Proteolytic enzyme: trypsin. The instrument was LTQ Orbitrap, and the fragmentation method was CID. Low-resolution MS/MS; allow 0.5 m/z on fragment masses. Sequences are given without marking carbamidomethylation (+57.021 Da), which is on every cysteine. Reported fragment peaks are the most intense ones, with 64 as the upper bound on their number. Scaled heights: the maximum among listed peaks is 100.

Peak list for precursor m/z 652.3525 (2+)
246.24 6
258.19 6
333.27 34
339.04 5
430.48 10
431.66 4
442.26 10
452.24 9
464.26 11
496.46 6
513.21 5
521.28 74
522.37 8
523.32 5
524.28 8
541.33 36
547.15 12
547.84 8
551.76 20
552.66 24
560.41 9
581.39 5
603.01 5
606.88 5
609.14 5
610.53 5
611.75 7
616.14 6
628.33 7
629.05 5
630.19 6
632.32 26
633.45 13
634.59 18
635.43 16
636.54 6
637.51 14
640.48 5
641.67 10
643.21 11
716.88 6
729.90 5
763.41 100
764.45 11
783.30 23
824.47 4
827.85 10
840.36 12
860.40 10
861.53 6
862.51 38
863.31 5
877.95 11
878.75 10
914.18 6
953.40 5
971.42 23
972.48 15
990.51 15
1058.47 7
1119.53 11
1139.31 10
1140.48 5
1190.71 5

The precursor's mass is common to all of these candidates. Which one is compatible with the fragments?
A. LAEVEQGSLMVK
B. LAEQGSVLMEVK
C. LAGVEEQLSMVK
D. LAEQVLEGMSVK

D
Matched b and y ions by option: 7 for A, 9 for B, 7 for C and 17 for D.

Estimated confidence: 0.99
Assigned peaks: 246.24 y(2) | 333.27 y(3) | 442.26 b(4) | 464.26 y(4) | 513.21 a(5) | 521.28 y(5) | 522.37 y(5) iso1 | 524.28 b(5)-NH3 | 541.33 b(5) | 560.41 y(10)++ | 632.32 y(6)-H2O | 633.45 y(6)-H2O iso1 | 643.21 prec-H2O++ | 763.41 y(7) | 764.45 y(7) iso1 | 783.30 b(7) | 840.36 b(8) | 862.51 y(8) | 863.31 y(8) iso1 | 953.40 b(9)-H2O | 971.42 b(9) | 990.51 y(9) | 1058.47 b(10) | 1119.53 y(10) | 1190.71 y(11)